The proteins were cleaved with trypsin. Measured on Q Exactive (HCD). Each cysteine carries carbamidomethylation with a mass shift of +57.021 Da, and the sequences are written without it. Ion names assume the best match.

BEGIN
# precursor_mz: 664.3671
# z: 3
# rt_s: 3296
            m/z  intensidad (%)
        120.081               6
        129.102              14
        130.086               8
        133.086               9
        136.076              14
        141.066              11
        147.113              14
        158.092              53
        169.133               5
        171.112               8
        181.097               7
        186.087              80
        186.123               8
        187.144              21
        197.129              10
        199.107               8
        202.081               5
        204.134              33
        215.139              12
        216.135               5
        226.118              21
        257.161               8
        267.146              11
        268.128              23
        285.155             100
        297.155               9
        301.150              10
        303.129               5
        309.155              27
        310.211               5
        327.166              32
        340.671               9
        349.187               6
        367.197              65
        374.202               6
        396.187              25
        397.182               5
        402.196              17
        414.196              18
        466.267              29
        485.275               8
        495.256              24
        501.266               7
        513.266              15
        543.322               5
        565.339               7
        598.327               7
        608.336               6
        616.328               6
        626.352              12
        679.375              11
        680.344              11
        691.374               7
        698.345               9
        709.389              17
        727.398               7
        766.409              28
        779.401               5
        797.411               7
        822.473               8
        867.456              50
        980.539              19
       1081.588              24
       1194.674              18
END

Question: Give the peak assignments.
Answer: b3 = 285.155; b2 = 186.087; y3 = 367.197; a2 = 158.092; y8 = 867.456; y2 = 204.134; PTQ internal = 327.166; y4 = 466.267; y7 = 766.409; PTQ-H2O internal = 309.155; y10 = 1081.588; b3-NH3 = 268.128; LT-CO internal = 187.144; y9 = 980.539; PTQS internal = 414.196; y11 = 1194.674; TSNV internal = 402.196; PTQSV internal = 513.266; y1 = 147.113; immonium Y = 136.076; y1-H2O = 129.102; y18+++ = 626.352; LT internal = 215.139; y6 = 679.375; b3-H2O = 267.146; SNV internal = 301.150; VP internal = 197.129; b7 = 698.345; AV internal = 171.112; PT internal = 199.107; a3 = 257.161; y1-NH3 = 130.086; y2-H2O = 186.123; y5 = 565.339; PT-H2O internal = 181.097; b8 = 797.411; y3-H2O = 349.187; TSN internal = 303.129; VP-CO internal = 169.133; SN internal = 202.081; b8-H2O = 779.401

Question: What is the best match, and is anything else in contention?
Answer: NAVPTQSVLTITSNVVYGK (firm)